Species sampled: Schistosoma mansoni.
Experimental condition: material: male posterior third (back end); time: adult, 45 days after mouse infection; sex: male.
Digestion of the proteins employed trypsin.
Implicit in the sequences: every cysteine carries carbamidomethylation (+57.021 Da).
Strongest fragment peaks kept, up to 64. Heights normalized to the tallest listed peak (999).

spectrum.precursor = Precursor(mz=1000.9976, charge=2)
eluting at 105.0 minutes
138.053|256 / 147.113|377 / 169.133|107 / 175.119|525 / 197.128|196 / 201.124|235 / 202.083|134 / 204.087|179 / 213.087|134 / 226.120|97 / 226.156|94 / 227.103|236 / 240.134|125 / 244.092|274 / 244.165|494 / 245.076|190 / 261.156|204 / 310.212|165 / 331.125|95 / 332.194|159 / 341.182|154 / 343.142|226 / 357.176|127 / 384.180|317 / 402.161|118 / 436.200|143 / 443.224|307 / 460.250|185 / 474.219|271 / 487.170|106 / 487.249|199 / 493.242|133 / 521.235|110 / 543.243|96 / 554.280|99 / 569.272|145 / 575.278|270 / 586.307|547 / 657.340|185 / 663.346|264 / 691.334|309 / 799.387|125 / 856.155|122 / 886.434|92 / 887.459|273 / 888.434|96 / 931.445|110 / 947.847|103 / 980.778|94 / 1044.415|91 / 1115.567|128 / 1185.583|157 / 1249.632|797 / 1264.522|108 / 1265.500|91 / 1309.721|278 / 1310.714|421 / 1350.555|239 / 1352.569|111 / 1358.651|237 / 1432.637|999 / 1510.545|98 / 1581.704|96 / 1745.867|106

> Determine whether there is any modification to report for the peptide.
No, none.

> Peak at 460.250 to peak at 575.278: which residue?
The spacing of 115.028 matches aspartate (D), whose residue mass is 115.027.

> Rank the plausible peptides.
1. KQSDAINELADQLDQANK, probability 99%

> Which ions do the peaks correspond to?
147.113 is y(1) | 261.156 is y(2) | 332.194 is y(3) | 460.250 is y(4) | 575.278 is y(5) | 931.445 is y(8) | 1115.567 is y(10) | 1358.651 is y(12) | 886.434 is b(8) | 1185.583 is b(11) | 443.224 is y(4)-17 | 799.387 is y(7)-17 | 240.134 is b(2)-17